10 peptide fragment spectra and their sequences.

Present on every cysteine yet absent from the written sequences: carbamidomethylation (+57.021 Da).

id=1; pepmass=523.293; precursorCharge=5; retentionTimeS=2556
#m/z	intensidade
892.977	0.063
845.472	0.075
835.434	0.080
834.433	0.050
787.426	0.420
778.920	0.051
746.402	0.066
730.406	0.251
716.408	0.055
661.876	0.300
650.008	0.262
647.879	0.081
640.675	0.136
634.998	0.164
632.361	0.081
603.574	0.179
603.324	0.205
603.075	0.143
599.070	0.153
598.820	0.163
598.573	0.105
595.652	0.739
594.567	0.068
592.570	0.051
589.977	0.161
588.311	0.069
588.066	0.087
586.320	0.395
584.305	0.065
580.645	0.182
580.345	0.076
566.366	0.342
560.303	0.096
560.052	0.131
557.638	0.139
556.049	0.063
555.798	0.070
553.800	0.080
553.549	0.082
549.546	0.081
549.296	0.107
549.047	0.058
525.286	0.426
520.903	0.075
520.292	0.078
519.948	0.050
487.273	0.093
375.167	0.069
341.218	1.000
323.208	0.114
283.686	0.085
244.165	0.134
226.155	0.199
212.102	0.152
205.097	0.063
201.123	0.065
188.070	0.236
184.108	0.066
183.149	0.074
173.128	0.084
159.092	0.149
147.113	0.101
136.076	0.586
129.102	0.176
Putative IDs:
- QLLRRHQNLYHNPNYVPKPPK 0.99
Formula: C119H186N38O29
Intensity explained: 57%
From protein: Transcriptional repressor CTCFL-like (LOC113503682, A0A7E5WLA4)
Position in protein: 452-472
Species: Trichoplusia ni
Explained peaks: 129.102 [y1-H2O], 136.076 [imm. Y], 147.113 [y1], 184.108 [int. NP-CO], 212.102 [int. NP], 226.155 [y2-H2O], 244.165 [y2], 283.686 [y5 2+], 323.208 [y3-H2O], 341.218 [y3], 375.167 [int. PNY], 487.273 [b11 3+], 525.286 [b12 3+], 557.638 [b13 3+], 566.366 [y5], 580.345 [b9 2+], 595.652 [b14 3+], 650.008 [b15 3+], 661.876 [b10 2+], 730.406 [b11 2+], 778.920 [b12-NH3 2+], 787.426 [b12 2+], 892.977 [b14 2+]

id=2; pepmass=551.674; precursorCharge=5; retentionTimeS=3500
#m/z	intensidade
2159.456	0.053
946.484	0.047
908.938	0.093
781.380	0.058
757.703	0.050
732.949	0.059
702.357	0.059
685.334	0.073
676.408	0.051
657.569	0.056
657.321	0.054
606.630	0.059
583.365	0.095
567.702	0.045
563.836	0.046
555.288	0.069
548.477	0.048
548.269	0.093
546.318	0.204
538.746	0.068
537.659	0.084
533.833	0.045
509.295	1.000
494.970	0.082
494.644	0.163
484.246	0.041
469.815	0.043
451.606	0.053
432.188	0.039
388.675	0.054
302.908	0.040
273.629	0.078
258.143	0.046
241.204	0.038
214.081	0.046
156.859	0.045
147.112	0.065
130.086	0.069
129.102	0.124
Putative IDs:
- HRHDETSNVVDRIEQVHFAAHEK 0.90
Formula: C117H180N40O38
Intensity explained: 32%
From protein: Ankyrin-1-like isoform X1 (LOC113497879, A0A7E5VYS0)
Position in protein: 1638-1660
Species: Trichoplusia ni
Explained peaks: 129.102 [y1-H2O], 130.086 [y1-NH3], 147.112 [y1], 258.143 [y2-H2O], 273.629 [b4 2+], 388.675 [b6 2+], 432.188 [b7 2+], 484.246 [y4], 538.746 [b9 2+], 548.269 [precursor-NH3 5+], 555.288 [y5], 685.334 [y6-NH3], 702.357 [y6], 757.703 [b19 3+], 781.380 [b20 3+], 908.938 [b15 2+], 946.484 [y16 2+]

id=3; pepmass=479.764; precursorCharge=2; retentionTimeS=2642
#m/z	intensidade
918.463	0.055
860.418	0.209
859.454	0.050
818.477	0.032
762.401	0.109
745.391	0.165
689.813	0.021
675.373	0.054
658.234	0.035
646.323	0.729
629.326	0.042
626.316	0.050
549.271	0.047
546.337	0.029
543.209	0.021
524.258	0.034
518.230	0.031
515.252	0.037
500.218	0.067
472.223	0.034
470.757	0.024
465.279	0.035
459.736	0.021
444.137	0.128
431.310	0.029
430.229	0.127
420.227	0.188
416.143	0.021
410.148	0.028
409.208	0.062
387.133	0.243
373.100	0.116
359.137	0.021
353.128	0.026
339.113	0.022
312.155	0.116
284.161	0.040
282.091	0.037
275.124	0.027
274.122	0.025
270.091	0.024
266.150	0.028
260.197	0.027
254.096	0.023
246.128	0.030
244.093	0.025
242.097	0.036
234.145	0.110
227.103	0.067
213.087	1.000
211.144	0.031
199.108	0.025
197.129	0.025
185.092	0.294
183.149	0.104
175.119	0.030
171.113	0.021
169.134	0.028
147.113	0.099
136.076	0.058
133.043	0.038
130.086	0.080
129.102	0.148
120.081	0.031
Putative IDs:
- VPSLNVDSK 0.90
Formula: C41H71N11O15
Intensity explained: 17%
From protein: Uncharacterized protein LOC113503913 isoform X1 (LOC113503913, A0A7E5WM65)
Position in protein: 403-411
Species: Trichoplusia ni
Explained peaks: 129.102 [y1-H2O], 130.086 [y1-NH3], 147.113 [y1], 169.134 [a2], 197.129 [b2], 234.145 [y2], 266.150 [b3-H2O], 284.161 [b3], 430.229 [y8 2+], 470.757 [precursor-H2O 2+], 675.373 [y6], 762.401 [y7], 859.454 [y8]

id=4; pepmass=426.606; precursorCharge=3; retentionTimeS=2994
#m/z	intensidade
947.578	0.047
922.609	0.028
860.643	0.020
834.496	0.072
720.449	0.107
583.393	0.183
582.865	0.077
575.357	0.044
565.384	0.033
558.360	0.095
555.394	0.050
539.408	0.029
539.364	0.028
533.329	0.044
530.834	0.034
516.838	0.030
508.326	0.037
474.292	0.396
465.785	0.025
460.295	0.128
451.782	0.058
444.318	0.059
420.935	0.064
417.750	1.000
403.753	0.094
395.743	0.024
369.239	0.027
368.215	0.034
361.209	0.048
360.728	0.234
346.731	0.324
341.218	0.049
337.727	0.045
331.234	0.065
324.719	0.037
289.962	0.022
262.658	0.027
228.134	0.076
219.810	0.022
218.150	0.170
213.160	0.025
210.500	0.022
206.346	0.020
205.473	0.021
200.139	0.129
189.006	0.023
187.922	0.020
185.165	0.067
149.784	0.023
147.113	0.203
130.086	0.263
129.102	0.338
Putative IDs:
- IVRLTHNLLAK 0.99
Formula: C58H104N18O14
Intensity explained: 75%
From protein: Transcription-associated protein 1 isoform X1 (LOC113501572, A0A7E5WD32)
Position in protein: 2185-2195
Species: Trichoplusia ni
Explained peaks: 129.102 [y1-H2O], 130.086 [y1-NH3], 147.113 [y1], 185.165 [a2], 200.139 [y2-H2O], 213.160 [b2], 218.150 [y2], 228.134 [int. NL], 331.234 [y3], 341.218 [int. NLL], 360.728 [b6 2+], 417.750 [b7 2+], 420.935 [precursor-NH3 3+], 444.318 [y4], 474.292 [b8 2+], 530.834 [b9 2+], 533.329 [y9 2+], 555.394 [a5], 558.360 [y5], 565.384 [b5-H2O], 582.865 [y10 2+], 583.393 [b5], 720.449 [b6], 834.496 [b7], 947.578 [b8]

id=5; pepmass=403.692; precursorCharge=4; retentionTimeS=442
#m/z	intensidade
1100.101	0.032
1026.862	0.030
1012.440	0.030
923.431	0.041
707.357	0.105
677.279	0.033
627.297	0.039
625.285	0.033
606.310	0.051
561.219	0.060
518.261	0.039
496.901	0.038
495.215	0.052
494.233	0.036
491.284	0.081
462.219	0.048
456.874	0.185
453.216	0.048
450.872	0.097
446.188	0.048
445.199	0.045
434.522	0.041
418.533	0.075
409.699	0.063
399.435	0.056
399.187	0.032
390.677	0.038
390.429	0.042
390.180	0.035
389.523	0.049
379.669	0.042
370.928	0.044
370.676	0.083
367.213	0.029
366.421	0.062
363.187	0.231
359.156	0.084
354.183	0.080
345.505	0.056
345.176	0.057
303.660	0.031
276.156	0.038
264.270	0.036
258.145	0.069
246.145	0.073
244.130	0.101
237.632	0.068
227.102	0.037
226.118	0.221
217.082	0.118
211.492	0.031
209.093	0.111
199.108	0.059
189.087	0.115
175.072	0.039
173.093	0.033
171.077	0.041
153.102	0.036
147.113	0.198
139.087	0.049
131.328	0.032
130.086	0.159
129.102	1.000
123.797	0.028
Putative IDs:
- DKDSDKSETDKSEK 0.90
Formula: C63H106N18O31
Intensity explained: 75%
From protein: AT-rich interactive domain-containing protein 4A isoform X2 (LOC113504862, A0A7E5WQX1)
Position in protein: 419-432
Species: Trichoplusia ni
Explained peaks: 129.102 [y1-H2O], 130.086 [y1-NH3], 147.113 [y1], 171.077 [b3-H2O 2+], 173.093 [y3-H2O 2+], 189.087 [int. SE-CO], 217.082 [int. SE], 226.118 [b2-H2O], 227.102 [b2-NH3], 237.632 [y4-NH3 2+], 244.130 [b2], 246.145 [y4 2+], 258.145 [y2-H2O], 276.156 [y2], 303.660 [y5 2+], 345.176 [y3-H2O], 354.183 [y6 2+], 359.156 [b3], 363.187 [y3], 379.669 [b7-H2O 2+], 389.523 [y10 3+], 399.187 [precursor-H2O 4+], 399.435 [precursor-NH3 4+], 409.699 [y7-H2O 2+], 418.533 [y11 3+], 446.188 [b4], 453.216 [y8-H2O 2+], 456.874 [y12 3+], 462.219 [y8 2+], 491.284 [y4], 561.219 [b5], 606.310 [y5], 625.285 [b11 2+], 627.297 [y11 2+], 707.357 [y6], 923.431 [y8]

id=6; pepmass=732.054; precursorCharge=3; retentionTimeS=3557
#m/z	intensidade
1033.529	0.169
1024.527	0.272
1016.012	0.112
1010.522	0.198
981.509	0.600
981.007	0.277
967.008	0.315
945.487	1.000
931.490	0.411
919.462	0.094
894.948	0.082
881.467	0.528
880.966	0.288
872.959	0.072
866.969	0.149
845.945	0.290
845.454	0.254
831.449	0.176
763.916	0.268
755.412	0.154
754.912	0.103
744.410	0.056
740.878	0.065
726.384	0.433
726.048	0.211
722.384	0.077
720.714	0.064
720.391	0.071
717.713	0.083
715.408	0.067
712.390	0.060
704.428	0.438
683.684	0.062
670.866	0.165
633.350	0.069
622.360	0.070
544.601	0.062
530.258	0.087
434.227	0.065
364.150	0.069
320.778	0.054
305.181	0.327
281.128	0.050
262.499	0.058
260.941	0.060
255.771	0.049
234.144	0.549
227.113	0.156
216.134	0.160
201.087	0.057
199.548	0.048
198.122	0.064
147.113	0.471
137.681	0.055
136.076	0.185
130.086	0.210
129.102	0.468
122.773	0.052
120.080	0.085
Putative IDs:
- SRLSGLTGPTVRDVSYAEASK 0.99
Formula: C93H156N28O33
Intensity explained: 70%
Explained peaks: 129.102 [y1-H2O], 130.086 [y1-NH3], 136.076 [imm. Y], 147.113 [y1], 201.087 [int. AE], 216.134 [y2-H2O], 227.113 [b2-NH3], 234.144 [y2], 305.181 [y3], 364.150 [int. YAE], 434.227 [y4], 670.866 [b13 2+], 715.408 [b7], 726.048 [precursor-H2O 3+], 726.384 [precursor-H2O 3+ iso1], 754.912 [b15-H2O 2+], 755.412 [b15-H2O 2+ iso1], 763.916 [b15 2+], 845.454 [b16 2+], 880.966 [b17 2+], 881.467 [b17 2+ iso1], 919.462 [y18 2+], 945.487 [b18 2+], 967.008 [y19-H2O 2+], 981.007 [b19 2+], 981.509 [b19 2+ iso1], 1016.012 [b20-NH3 2+], 1024.527 [b20 2+]

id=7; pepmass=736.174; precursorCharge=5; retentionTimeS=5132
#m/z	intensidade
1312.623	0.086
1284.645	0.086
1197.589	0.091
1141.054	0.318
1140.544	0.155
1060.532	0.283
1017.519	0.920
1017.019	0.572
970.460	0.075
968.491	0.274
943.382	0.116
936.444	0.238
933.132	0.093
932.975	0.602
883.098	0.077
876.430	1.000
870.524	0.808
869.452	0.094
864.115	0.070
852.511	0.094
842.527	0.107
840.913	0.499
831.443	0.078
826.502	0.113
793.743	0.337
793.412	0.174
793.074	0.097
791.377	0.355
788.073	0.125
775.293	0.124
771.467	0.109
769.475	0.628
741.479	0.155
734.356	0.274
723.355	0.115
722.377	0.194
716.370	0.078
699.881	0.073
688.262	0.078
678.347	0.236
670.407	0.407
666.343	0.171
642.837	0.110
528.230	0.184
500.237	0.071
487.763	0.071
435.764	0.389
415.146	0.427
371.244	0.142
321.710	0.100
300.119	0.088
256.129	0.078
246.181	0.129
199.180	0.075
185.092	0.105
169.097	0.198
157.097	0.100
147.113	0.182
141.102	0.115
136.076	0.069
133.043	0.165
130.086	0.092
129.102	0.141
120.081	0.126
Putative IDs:
- LLRVGMVTPSDDLCSPAIAVNPRTTSGSDYQEVK 0.90
Formula: C156H258N44O54S2
Intensity explained: 79%
Explained peaks: 129.102 [y1-H2O], 130.086 [y1-NH3], 133.043 [imm. C(cam)], 136.076 [imm. Y], 141.102 [int. PA-CO], 147.113 [y1], 157.097 [int. VG], 169.097 [int. PA], 185.092 [int. PS], 199.180 [a2], 246.181 [y2], 256.129 [int. SPA], 300.119 [int. PSD], 415.146 [int. PSDD], 435.764 [b8 2+], 528.230 [int. PSDDL], 642.837 [b12 2+], 666.343 [y5], 670.407 [b6], 678.347 [y19 3+], 688.262 [int. PSDDLC], 734.356 [y13 2+], 741.479 [a7], 769.475 [b7], 791.377 [y14 2+], 840.913 [y15 2+], 842.527 [a8], 852.511 [b8-H2O], 870.524 [b8], 876.430 [y16 2+], 932.975 [y17 2+], 936.444 [y26 3+], 968.491 [y18 2+], 1017.019 [y19 2+], 1017.519 [y19 2+ iso1], 1060.532 [y20 2+], 1140.544 [y21 2+], 1141.054 [y21 2+ iso1]

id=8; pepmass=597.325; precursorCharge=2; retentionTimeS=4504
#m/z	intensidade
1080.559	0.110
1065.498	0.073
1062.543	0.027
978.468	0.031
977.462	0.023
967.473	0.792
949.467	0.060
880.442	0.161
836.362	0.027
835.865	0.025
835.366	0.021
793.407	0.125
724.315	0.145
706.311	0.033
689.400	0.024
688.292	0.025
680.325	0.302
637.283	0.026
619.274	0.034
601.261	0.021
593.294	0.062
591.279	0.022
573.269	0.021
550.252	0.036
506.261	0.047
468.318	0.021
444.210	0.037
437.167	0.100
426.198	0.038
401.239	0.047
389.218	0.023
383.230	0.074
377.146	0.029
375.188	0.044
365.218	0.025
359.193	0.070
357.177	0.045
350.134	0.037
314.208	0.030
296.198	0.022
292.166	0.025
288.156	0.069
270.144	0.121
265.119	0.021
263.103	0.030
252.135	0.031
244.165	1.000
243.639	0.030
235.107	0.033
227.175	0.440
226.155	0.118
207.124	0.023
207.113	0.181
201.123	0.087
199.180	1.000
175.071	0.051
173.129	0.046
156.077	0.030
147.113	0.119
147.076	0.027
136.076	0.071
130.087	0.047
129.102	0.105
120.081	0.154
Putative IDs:
- LLSSLSSFDPK 0.99
Formula: C54H88N12O18
Intensity explained: 85%
From protein: Chromodomain-helicase-DNA-binding protein 7 (LOC113501251, A0A7E5WBN9)
Position in protein: 3247-3257
Species: Trichoplusia ni
Explained peaks: 120.081 [imm. F], 129.102 [y1-H2O], 130.087 [y1-NH3], 147.076 [int. SS-CO], 147.113 [y1], 173.129 [int. LS-CO], 175.071 [int. SS], 199.180 [a2], 201.123 [int. LS], 207.113 [int. SF-CO], 226.155 [y2-H2O], 227.175 [b2], 235.107 [int. SF], 244.165 [y2], 263.103 [int. FD], 270.144 [int. LSS-H2O], 288.156 [int. LSS], 296.198 [b3-H2O], 314.208 [b3], 350.134 [int. SFD], 359.193 [y3], 375.188 [int. SSLS], 383.230 [b4-H2O], 401.239 [b4], 437.167 [int. SSFD], 506.261 [y4], 593.294 [y5], 680.325 [y6], 793.407 [y7], 880.442 [y8], 949.467 [y9-H2O], 967.473 [y9], 1062.543 [y10-H2O], 1080.559 [y10]

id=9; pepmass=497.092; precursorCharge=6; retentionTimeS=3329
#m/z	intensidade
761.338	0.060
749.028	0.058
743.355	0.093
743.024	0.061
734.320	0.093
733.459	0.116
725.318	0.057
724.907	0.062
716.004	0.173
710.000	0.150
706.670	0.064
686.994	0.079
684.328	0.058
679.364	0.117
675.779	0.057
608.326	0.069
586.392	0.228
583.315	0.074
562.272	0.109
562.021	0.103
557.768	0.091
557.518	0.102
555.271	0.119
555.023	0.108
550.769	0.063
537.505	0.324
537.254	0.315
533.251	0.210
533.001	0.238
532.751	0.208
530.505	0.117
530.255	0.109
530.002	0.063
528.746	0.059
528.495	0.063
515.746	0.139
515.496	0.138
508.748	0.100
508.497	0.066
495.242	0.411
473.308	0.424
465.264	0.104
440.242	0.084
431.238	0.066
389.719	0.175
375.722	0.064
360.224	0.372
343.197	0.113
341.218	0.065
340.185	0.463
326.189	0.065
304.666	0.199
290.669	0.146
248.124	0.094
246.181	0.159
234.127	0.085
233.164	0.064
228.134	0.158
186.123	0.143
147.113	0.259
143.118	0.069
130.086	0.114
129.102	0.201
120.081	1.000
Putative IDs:
- SNRHIAVTNMNEHSSRSHSVFLINVK 0.99
Formula: C126H205N43O39S
Intensity explained: 55%
From protein: Kinesin-like protein (LOC113504608, A0A7E5WR31)
Position in protein: 195-220
Species: Trichoplusia ni
Explained peaks: 120.081 [imm. F], 129.102 [y1-H2O], 130.086 [y1-NH3], 147.113 [y1], 228.134 [int. IN], 246.181 [y2], 248.124 [b4 2+], 304.666 [b5 2+], 340.185 [b6 2+], 341.218 [int. LIN], 343.197 [y3-NH3], 360.224 [y3], 389.719 [b7 2+], 431.238 [b8-H2O 2+], 440.242 [b8 2+], 473.308 [y4], 495.242 [b4], 586.392 [y5], 608.326 [b5], 679.364 [b6], 684.328 [b12 2+], 686.994 [b18 3+], 716.004 [b19 3+], 733.459 [y6], 749.028 [b20 3+]

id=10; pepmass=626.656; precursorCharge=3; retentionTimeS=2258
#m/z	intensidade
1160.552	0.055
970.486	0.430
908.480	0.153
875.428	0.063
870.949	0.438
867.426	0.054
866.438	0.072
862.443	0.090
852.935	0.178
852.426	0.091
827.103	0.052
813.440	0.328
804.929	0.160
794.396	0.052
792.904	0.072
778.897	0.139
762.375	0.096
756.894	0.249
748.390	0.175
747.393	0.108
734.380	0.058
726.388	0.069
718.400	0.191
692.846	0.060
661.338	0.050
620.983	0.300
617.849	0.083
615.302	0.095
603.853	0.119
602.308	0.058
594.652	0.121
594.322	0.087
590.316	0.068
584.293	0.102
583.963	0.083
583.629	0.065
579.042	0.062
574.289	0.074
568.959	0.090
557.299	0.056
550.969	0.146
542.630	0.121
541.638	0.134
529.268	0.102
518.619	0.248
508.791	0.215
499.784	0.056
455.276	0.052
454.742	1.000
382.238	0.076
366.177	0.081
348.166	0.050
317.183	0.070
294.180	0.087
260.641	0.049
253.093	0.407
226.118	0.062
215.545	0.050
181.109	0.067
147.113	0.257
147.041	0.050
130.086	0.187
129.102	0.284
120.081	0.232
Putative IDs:
- HDIPVRHDVRAAGCFK 0.90
Formula: C81H128N28O22S
Intensity explained: 60%
From protein: Cleavage and polyadenylation specificity factor subunit 2 (LOC113492478, A0A7E5VBS3)
Position in protein: 438-453
Species: Trichoplusia ni
Explained peaks: 120.081 [imm. F], 129.102 [y1-H2O], 130.086 [y1-NH3], 147.113 [y1], 253.093 [b2], 294.180 [y2], 348.166 [b3-H2O], 366.177 [b3], 454.742 [y8 2+], 542.630 [y14 3+], 620.983 [precursor-NH3 3+], 718.400 [b6], 748.390 [y13-NH3 2+], 756.894 [y13 2+], 792.904 [b14 2+], 804.929 [y14-NH3 2+], 813.440 [y14 2+], 862.443 [y15-NH3 2+], 866.438 [b15 2+], 870.949 [y15 2+], 908.480 [y8], 970.486 [b8], 1160.552 [y10]

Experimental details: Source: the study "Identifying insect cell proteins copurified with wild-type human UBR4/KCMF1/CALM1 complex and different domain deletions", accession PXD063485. The sample was sourced from Trichoplusia ni. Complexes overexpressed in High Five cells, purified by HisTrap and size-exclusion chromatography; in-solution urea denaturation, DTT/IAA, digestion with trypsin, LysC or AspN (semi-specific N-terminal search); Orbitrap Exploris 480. The protease used was trypsin. Spectra were recorded on Orbitrap Exploris 480 using HCD fragmentation.